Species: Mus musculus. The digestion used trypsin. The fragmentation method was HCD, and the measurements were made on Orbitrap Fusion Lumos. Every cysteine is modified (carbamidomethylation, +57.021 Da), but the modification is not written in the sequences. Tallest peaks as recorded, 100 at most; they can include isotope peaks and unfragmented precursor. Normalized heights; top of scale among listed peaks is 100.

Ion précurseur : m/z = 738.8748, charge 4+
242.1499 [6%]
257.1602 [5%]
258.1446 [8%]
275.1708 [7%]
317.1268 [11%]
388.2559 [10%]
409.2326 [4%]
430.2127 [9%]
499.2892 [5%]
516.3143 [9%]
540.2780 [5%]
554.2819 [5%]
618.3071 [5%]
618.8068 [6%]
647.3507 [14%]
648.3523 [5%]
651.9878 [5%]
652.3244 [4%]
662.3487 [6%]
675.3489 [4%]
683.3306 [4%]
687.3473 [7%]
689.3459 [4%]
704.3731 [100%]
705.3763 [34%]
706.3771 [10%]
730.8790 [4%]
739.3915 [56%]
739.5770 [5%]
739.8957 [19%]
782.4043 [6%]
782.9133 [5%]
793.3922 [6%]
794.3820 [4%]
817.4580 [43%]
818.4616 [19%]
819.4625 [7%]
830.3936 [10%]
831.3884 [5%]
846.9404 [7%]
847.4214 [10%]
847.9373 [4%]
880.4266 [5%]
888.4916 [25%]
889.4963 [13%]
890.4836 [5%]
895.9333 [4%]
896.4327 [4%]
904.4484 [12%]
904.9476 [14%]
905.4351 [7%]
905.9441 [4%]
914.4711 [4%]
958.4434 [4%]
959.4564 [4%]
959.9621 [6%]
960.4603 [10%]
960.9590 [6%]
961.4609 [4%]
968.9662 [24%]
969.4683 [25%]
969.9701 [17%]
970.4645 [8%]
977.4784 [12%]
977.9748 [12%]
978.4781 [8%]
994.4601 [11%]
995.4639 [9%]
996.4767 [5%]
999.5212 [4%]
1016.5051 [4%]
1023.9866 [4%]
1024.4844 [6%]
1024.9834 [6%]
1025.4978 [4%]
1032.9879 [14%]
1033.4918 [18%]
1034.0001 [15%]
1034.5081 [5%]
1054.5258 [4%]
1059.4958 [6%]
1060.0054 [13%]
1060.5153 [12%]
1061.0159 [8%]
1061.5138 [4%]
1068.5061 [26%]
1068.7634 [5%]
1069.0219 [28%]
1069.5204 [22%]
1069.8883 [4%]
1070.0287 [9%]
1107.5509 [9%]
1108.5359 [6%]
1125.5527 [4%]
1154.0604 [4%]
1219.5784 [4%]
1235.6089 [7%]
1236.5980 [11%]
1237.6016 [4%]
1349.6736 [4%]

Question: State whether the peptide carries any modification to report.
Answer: No, there is none to report.

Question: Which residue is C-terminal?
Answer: Lysine [K].

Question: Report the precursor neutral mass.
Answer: By the relation M = (m/z − 1.00728) × 4, M is 2951.470 Da.

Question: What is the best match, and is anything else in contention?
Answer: KKEFEMSNLQSKIEDEQALGMQLQK 99%

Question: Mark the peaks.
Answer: 242.1499: internal LQ; 257.1602: y2-H2O; 258.1446: y2-NH3; 275.1708: y2; 317.1268: internal GMQ; 388.2559: y3; 409.2326: y7^2; 430.2127: internal LGMQ; 499.2892: y4-NH3; 516.3143: y4; 554.2819: b9^2; 618.3071: b10^2; 618.8068: b10^2 M+1; 647.3507: y5; 648.3523: y5 M+1; 662.3487: b5; 687.3473: y6-NH3; 704.3731: y6; 705.3763: y6 M+1; 706.3771: y6 M+2; 782.4043: b13^2; 793.3922: b6; 817.4580: y7; 818.4616: y7 M+1; 819.4625: y7 M+2; 846.9404: b14^2; 880.4266: b7; 888.4916: y8; 889.4963: y8 M+1; 895.9333: b15-NH3^2; 896.4327: b15-NH3^2 M+1; 904.4484: b15^2; 904.9476: b15^2 M+1; 914.4711: y16-H2O^2; 959.9621: b16-H2O^2; 960.4603: b16-NH3^2; 960.9590: b16-NH3^2 M+1; 961.4609: b16-NH3^2 M+2; 968.9662: b16^2; 969.4683: b16^2 M+1; 969.9701: b16^2 M+2; 970.4645: b16^2 M+3; 994.4601: b8; 995.4639: b8 M+1; 999.5212: y9-NH3; 1023.9866: b17-H2O^2; 1024.4844: b17-NH3^2; 1024.9834: b17-NH3^2 M+1; 1032.9879: b17^2; 1033.4918: b17^2 M+1; 1034.0001: b17^2 M+2; 1034.5081: b17^2 M+3; 1059.4958: b18-H2O^2; 1060.0054: b18-NH3^2; 1060.5153: b18-NH3^2 M+1; 1061.0159: b18-NH3^2 M+2; 1061.5138: b18-NH3^2 M+3; 1068.5061: b18^2; 1107.5509: b9; 1235.6089: b10

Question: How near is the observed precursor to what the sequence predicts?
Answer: The expected m/z is 738.8756, making the error -1.1 ppm.

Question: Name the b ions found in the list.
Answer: b5, b6, b7, b8, b9, b10, b13, b14, b15, b16, b17 and b18.